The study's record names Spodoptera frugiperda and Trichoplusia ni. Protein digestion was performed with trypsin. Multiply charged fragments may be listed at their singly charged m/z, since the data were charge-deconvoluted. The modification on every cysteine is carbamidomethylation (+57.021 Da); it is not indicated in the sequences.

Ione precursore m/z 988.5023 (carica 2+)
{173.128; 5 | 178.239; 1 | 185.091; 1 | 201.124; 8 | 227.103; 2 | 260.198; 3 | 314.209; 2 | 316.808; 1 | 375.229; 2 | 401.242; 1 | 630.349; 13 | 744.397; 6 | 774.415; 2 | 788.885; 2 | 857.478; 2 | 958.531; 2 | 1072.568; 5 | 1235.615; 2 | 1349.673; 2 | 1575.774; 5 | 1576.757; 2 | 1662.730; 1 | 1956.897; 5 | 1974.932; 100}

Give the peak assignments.
  173.128 a2
  201.124 b2
  260.198 y2
  314.209 b3
  375.229 y3
  401.242 b4
  630.349 y6
  744.397 y7
  857.478 y8
  958.531 y9
  1072.568 y10
  1349.673 y12
  1575.774 y14

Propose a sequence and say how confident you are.
  SLLSPENYNTINPSADLK (99%)

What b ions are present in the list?
b2, b3 and b4.

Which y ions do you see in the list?
y2, y3, y6, y7, y8, y9, y10, y12 and y14.

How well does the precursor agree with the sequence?
Theory gives m/z 988.5022; the error is then +0.1 ppm.

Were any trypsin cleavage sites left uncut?
No missed sites.